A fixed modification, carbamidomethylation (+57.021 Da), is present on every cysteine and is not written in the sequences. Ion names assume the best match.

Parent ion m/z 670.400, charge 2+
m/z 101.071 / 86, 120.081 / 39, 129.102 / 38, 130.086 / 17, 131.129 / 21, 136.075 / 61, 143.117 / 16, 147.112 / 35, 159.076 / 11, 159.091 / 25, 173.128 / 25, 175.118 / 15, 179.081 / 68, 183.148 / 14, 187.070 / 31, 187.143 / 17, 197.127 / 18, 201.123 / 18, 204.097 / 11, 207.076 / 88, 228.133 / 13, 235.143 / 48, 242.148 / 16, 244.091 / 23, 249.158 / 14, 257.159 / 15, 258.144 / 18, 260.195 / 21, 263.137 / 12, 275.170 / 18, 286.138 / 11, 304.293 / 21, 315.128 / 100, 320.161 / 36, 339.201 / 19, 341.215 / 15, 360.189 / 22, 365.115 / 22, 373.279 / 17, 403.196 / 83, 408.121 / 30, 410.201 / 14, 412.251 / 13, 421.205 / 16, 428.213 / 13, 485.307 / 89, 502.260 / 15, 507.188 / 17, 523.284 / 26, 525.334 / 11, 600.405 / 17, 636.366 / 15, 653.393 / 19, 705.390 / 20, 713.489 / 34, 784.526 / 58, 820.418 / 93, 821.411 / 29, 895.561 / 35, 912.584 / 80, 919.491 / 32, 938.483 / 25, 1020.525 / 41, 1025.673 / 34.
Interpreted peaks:
101.071,Q immonium
129.102,y1-H2O
130.086,y1-NH3
147.112,y1
159.076,a2
187.070,b2
260.195,y2
315.128,b3
341.215,internal LNL
373.279,y3
410.201,b4-H2O
412.251,internal ALNL
428.213,b4
600.405,y5
713.489,y6
784.526,y7
895.561,y8-NH3
912.584,y8
1025.673,y9
First choice: ADQIQALNLLIK, 99%
Modifications: none | Molecular formula: C60H106N16O18 | Share of listed intensity explained: 34% | Bonds covered: 9 of 11 | Protein match: Uncharacterized protein (TGGT1_312640, S7UTP0) | Position in protein: 16-27 | Species: Toxoplasma gondii | Neutral mass: 1338.785 Da | Order not fixed by the main ion series: A1-D2, N8-L9

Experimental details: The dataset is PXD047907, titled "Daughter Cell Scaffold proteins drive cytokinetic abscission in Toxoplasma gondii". The material is from Toxoplasma gondii GT1. Sample conditions: material: tachyzoites. The peptides result from digestion with trypsin. MS instrument: Q Exactive.